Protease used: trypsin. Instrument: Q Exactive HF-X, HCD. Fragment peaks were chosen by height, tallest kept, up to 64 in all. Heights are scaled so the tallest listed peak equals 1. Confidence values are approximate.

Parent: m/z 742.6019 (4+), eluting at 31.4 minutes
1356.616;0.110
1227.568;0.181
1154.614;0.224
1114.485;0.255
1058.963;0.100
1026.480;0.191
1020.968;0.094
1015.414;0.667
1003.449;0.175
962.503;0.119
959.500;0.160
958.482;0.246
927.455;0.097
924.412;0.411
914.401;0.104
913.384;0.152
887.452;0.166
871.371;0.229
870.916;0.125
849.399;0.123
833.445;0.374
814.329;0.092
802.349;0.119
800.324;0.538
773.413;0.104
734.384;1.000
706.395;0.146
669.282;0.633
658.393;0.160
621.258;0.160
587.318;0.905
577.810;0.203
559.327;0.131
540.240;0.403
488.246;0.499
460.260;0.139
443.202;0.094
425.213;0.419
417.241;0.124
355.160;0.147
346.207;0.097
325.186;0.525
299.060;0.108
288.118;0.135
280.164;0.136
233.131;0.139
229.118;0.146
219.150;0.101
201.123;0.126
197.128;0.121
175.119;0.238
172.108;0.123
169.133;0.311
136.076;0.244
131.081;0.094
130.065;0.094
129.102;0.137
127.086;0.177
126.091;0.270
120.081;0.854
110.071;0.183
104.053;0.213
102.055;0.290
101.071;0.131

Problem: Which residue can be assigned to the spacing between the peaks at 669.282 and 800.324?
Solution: The peaks are 131.042 apart, matching methionine (M) with residue mass 131.040.

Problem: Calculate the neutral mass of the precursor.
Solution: 2966.378 Da, where the mass equals 4 times (m/z − 1.00728).

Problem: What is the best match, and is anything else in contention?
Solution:
1. PGK[Acetyl]YVFVEGTPEQHELVGSAMEDSYR | 99%

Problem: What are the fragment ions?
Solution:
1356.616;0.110 [y(12)+]
1227.568;0.181 [y(11)+]
1154.614;0.224 [n/a]
1114.485;0.255 [y(10)+]
1058.963;0.100 [y(19)-H2O++]
1026.480;0.191 [n/a]
1020.968;0.094 [n/a]
1015.414;0.667 [y(9)+]
1003.449;0.175 [y(18)++]
962.503;0.119 [b(8)+]
959.500;0.160 [n/a]
958.482;0.246 [n/a]
927.455;0.097 [b(16)++]
924.412;0.411 [y(16)++]
914.401;0.104 [n/a]
913.384;0.152 [n/a]
887.452;0.166 [n/a]
871.371;0.229 [n/a]
870.916;0.125 [b(15)++]
849.399;0.123 [n/a]
833.445;0.374 [n/a]
814.329;0.092 [n/a]
802.349;0.119 [n/a]
800.324;0.538 [y(6)+]
773.413;0.104 [n/a]
734.384;1.000 [b(6)+]
706.395;0.146 [a(6)+]
669.282;0.633 [y(5)+]
658.393;0.160 [n/a]
621.258;0.160 [PEQHE internal]
587.318;0.905 [b(5)+]
577.810;0.203 [n/a]
559.327;0.131 [a(5)+]
540.240;0.403 [y(4)+]
488.246;0.499 [b(4)+]
460.260;0.139 [n/a]
443.202;0.094 [n/a]
425.213;0.419 [y(3)+]
417.241;0.124 [n/a]
355.160;0.147 [PEQ internal]
346.207;0.097 [n/a]
325.186;0.525 [b(3)+]
299.060;0.108 [n/a]
288.118;0.135 [EGT internal]
280.164;0.136 [n/a]
233.131;0.139 [n/a]
229.118;0.146 [VE internal]
219.150;0.101 [n/a]
201.123;0.126 [VE-CO internal]
197.128;0.121 [n/a]
175.119;0.238 [y(1)+]
172.108;0.123 [n/a]
169.133;0.311 [n/a]
136.076;0.244 [Imm-Y]
131.081;0.094 [n/a]
130.065;0.094 [n/a]
129.102;0.137 [n/a]
127.086;0.177 [a(2)+]
126.091;0.270 [Imm-K(ac)-NH3]
120.081;0.854 [Imm-F]
110.071;0.183 [Imm-H]
104.053;0.213 [Imm-M]
102.055;0.290 [Imm-E]
101.071;0.131 [Imm-Q]

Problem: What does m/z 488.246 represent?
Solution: mz=488.246; ion=b(4)+; description=the first 4 residues (PGKY), charge 1+

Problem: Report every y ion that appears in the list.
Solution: y1, y3, y4, y5, y6, y9, y10, y11, y12, y16 and y18.